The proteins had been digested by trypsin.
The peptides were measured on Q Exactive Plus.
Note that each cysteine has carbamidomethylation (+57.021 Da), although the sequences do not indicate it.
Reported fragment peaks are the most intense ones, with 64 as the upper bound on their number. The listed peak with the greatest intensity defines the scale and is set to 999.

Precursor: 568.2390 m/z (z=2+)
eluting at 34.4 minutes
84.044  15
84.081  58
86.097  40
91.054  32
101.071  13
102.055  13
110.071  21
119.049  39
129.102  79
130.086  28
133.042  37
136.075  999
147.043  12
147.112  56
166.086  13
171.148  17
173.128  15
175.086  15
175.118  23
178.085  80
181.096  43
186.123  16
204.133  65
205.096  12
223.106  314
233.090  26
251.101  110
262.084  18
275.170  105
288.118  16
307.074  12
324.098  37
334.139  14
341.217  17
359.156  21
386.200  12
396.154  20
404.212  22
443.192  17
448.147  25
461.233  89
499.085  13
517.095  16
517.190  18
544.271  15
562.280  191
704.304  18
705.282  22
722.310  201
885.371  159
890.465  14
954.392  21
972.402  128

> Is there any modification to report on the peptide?
None.

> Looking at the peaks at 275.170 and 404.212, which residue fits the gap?
Measured gap 129.042 versus residue mass 129.043: a match to glutamate (E).

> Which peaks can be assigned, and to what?
imm E-H2O 84.044
imm K-NH3 84.081
imm E 102.055
y1-H2O 129.102
y1-NH3 130.086
imm C(cam) 133.042
imm Y 136.075
y1 147.112
y2-H2O 186.123
y2 204.133
a2 223.106
b2-H2O 233.090
b2 251.101
int CT 262.084
y3 275.170
int TGE 288.118
int YC 324.098
int TGEA 359.156
y4-H2O 386.200
b3-H2O 396.154
y4 404.212
y8(2+) 443.192
int CTGE 448.147
y5 461.233
y6-H2O 544.271
y6 562.280
y7-H2O 704.304
y7-NH3 705.282
y7 722.310
y8 885.371
y9-H2O 954.392
y9 972.402

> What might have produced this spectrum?
  YSYCTGEAGK | 99%

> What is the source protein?
Pre-mRNA-splicing factor SLU7 (Slu7, Q8BHJ9), residues 452 to 461.